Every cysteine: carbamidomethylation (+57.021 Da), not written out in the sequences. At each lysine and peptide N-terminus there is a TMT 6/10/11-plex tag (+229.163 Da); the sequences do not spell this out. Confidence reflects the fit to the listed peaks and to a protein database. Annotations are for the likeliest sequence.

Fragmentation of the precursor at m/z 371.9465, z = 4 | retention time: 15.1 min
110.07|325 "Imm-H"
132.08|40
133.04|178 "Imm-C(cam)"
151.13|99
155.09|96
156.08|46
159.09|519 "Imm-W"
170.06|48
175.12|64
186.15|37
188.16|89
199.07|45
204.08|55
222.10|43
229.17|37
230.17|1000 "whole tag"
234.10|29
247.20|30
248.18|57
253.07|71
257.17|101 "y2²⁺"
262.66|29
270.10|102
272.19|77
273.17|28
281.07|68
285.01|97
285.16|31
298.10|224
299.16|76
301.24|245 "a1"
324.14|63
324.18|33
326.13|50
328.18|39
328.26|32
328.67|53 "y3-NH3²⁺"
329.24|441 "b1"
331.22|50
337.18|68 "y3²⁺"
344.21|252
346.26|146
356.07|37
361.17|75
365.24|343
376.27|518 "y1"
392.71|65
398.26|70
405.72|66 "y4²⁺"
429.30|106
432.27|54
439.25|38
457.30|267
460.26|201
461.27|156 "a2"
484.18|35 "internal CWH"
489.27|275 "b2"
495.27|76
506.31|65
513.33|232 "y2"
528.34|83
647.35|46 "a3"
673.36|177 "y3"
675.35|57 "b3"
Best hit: VCWHCHK (confidence 0.99)
Modifications: only the fixed ones
Molecular formula: C60[13C]8H103N17[15N]2O14S2
Mass error: -0.9 ppm
Cleavages seen: 6 of 6
Observed mass: 1483.757 Da
Order taken from the database: none

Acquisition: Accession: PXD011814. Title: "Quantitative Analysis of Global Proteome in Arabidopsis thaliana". The biological source of the sample is Arabidopsis thaliana. The sample: material: seedling. enzyme=trypsin. Instrument: Q Exactive; fragmentation: HCD.